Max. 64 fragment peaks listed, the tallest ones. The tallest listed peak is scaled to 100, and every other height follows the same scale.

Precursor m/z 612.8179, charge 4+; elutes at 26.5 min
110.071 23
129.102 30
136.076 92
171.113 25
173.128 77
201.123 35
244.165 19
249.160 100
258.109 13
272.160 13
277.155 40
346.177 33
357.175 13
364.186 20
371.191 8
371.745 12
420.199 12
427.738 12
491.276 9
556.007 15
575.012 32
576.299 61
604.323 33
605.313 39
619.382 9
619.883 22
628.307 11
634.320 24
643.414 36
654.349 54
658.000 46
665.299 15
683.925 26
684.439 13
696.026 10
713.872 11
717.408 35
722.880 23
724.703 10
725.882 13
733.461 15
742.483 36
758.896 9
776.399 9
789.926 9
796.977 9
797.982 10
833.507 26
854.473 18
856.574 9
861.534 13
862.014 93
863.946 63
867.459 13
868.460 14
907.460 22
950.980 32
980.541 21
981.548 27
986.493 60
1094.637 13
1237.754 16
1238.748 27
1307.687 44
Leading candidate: LYSIASSPNAHPEQVHLCVGAVR
Confidence: near certain, 99%
Other contenders: none close
Mods: none
Formula: C107H170N32O32S
Calculated mass: 2447.2380 Da
Precursor mass error: +1.8 ppm
Share of listed intensity explained: 61%
From protein: assimilatory sulfite reductase (NADPH) (Amuc_0631, B2UPJ1)
Measured neutral mass: 2447.242 Da
Stretches of unproven order: L1-Y2, P8-A10, P12-V15, C18-R23
Ions assigned:
110.071 23 imm H
129.102 30 ?
136.076 92 imm Y
171.113 25 ?
173.128 77 int. SI-CO
201.123 35 int. SI
244.165 19 ?
249.160 100 a2
258.109 13 int. EQ
272.160 13 int. SIA
277.155 40 b2
346.177 33 b3-H2O
357.175 13 int. EQV
364.186 20 b3
371.191 8 ?
371.745 12 ?
420.199 12 int. PNAH
427.738 12 y8^2
491.276 9 ?
556.007 15 ?
575.012 32 ?
576.299 61 y16^3
604.323 33 y6
605.313 39 y17^3
619.382 9 ?
619.883 22 ?
628.307 11 ?
634.320 24 y18^3
643.414 36 ?
654.349 54 y12^2
658.000 46 y19^3
665.299 15 ?
683.925 26 ?
684.439 13 ?
696.026 10 ?
713.872 11 y13-H2O^2
717.408 35 y7
722.880 23 y13^2
724.703 10 y21^3
725.882 13 ?
733.461 15 ?
742.483 36 ?
758.896 9 ?
776.399 9 ?
789.926 9 ?
796.977 9 ?
797.982 10 ?
833.507 26 ?
854.473 18 y8
856.574 9 ?
861.534 13 ?
862.014 93 ?
863.946 63 y16^2
867.459 13 ?
868.460 14 ?
907.460 22 y17^2
950.980 32 y18^2
980.541 21 ?
981.548 27 ?
986.493 60 y19^2
1094.637 13 ?
1237.754 16 ?
1238.748 27 ?
1307.687 44 y12
Probably co-isolated: IGAEVKPGDILVGKITPK [z=3] - b2 171.113, y2 244.165, b4 371.191, y6 643.414, y7 742.483, b9 867.459, b10 980.541, y12 1237.754

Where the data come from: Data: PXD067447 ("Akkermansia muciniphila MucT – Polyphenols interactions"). The sample derives from Akkermansia muciniphila ATCC BAA-835. The sample: strain: MucT (ATCC BAA-835); material: cells; medium: basal medium; treatment: vehicle control; time: 12 h. The digestion used trypsin. Spectra from Orbitrap Exploris 480, fragmentation method HCD.